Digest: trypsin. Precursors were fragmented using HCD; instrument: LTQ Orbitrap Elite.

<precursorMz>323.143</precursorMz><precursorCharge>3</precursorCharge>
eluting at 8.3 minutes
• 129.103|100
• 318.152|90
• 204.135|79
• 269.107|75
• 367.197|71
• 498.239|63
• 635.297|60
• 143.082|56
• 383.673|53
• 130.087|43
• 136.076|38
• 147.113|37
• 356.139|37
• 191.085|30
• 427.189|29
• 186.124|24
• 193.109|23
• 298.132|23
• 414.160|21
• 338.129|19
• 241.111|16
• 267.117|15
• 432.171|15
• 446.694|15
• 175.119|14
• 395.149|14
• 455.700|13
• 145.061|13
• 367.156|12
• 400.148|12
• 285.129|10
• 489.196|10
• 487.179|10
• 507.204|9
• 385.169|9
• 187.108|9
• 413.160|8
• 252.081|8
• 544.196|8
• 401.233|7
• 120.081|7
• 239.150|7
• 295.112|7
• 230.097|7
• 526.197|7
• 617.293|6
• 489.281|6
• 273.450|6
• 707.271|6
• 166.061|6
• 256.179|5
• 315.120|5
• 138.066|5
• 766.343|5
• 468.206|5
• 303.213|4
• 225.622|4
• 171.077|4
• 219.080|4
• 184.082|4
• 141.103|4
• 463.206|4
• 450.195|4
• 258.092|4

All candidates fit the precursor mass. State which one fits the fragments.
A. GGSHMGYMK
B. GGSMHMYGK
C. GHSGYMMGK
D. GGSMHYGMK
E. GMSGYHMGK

B: GGSMHMYGK. A count of matched b and y ions gives 6 for A, 10 for B, 3 for C, 8 for D and 5 for E.

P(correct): 0.99
Interpreted peaks: 147.11 = y1, 204.14 = y2, 367.20 = y3, 498.24 = y4, 635.30 = y5, 318.15 = y5^2, 766.34 = y6, 383.67 = y6^2, 427.19 = y7^2, 285.13 = y7^3, 455.70 = y8^2, 129.10 = y1-H2O, 130.09 = y1-NH3, 186.12 = y2-H2O, 187.11 = y2-NH3, 241.11 = y4-NH3^2, 446.69 = y8-H2O^2, 145.06 = internal GS, 191.09 = internal SM-CO, 219.08 = internal SM, 267.12 = internal MY-CO, 269.11 = internal MH, 295.11 = internal MY, 338.13 = internal SMH-H2O, 356.14 = internal SMH, 400.15 = internal MHM, 413.16 = internal GSMH, 432.17 = internal HMY, 487.18 = internal SMHM, 489.20 = internal HMYG, 136.08 = Y immonium